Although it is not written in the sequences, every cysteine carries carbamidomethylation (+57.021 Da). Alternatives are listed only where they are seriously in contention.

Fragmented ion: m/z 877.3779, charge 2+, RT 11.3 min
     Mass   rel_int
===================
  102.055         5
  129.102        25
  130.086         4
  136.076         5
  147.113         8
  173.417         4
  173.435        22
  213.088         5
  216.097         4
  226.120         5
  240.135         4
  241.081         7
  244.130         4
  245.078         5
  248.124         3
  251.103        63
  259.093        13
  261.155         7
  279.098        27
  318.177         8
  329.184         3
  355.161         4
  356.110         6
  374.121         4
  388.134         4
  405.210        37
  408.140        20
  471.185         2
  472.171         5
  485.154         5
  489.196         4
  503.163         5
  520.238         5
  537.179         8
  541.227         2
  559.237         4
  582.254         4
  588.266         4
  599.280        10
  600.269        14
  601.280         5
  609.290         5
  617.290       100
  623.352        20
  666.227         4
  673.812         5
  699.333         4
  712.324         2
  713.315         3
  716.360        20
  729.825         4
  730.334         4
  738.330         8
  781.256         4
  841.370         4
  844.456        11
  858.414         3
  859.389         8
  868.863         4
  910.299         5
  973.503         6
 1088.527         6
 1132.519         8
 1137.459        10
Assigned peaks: 147.11 is y1, 261.16 is y2, 318.18 is y3, 405.21 is y4, 520.24 is y5, 617.29 is y6, 716.36 is y7, 844.46 is y8, 973.50 is y9, 1088.53 is y10, 609.29 is y11++, 673.81 is y12++, 738.33 is y13++, 279.10 is b2, 408.14 is b3, 537.18 is b4, 666.23 is b5, 781.26 is b6, 910.30 is b7, 1137.46 is b9, 129.10 is y1-H2O, 130.09 is y1-NH3, 244.13 is y2-NH3, 599.28 is y6-H2O, 600.27 is y6-NH3, 699.33 is y7-NH3, 729.83 is y13-NH3++, 251.10 is a2, 868.86 is prec-NH3++, 213.09 is int PD, 241.08 is int EE-H2O, 245.08 is int ED, 259.09 is int EE, 356.11 is int EED-H2O, 374.12 is int EED, 388.13 is int EEE, 471.19 is int PDSGN, 503.16 is int EEED, 102.06 is imm(E), 136.08 is imm(Y)
What it could be: {"DYEEEDEKVPDSGNK": 0.99}
Mods: none
Elemental formula: C72H108N18O33
Theoretical neutral mass: 1752.7326 Da
Mass error: +4.9 ppm
Measured neutral mass: 1752.741 Da
Order taken from the database: D1-Y2

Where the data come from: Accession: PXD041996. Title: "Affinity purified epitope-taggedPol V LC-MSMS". Sample organism: Arabidopsis thaliana. Sample conditions: strain: T87 cell line; material: cultured cells; genotype: stably expressing 3xFLAG-10xHis-NRPE1 and GFP; extract: anti-FLAG affinity purified Pol V complex; medium: JPL3 medium. The enzyme used for digestion was trypsin. Measured on Q Exactive (HCD).